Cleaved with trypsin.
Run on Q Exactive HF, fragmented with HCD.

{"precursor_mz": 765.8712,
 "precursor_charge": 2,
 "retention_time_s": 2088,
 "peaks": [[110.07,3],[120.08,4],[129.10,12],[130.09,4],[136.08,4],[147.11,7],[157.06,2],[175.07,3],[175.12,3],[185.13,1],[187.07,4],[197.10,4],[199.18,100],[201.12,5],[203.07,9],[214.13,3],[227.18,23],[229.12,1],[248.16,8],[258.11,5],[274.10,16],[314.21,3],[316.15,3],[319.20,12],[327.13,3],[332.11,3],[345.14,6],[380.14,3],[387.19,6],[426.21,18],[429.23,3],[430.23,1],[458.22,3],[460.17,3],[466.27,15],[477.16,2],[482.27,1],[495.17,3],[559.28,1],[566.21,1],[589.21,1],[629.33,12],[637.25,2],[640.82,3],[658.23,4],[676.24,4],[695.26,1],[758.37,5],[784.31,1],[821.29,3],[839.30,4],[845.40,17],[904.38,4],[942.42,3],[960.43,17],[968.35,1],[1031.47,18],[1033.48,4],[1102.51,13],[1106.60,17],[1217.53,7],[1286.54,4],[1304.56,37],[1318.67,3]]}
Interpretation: LISDAADSEYFATK, 99%
Modifications: none
Monoisotopic mass: 1529.7250 Da
Precursor mass error: +1.9 ppm
Bonds covered: 12 of 13
Neutral mass: 1529.728 Da
Stretches of unproven order: none
Fragment matches:
120.08  immonium F
129.10  y1-H2O
130.09  y1-NH3
136.08  immonium Y
147.11  y1
175.07  internal-SD-CO
187.07  internal-DA
199.18  a2
201.12  internal-IS
203.07  internal-SD
227.18  b2
248.16  y2
258.11  internal-DAA
274.10  internal-SDA
314.21  b3
316.15  internal-ISD
319.20  y3
332.11  internal-DSE
345.14  internal-SDAA
380.14  internal-SEY
387.19  internal-ISDA
429.23  b4
466.27  y4
495.17  internal-DSEY
629.33  y5
758.37  y6
845.40  y7
942.42  y8-H2O
960.43  y8
1031.47  y9
1102.51  y10
1217.53  y11
1286.54  y12-H2O
1304.56  y12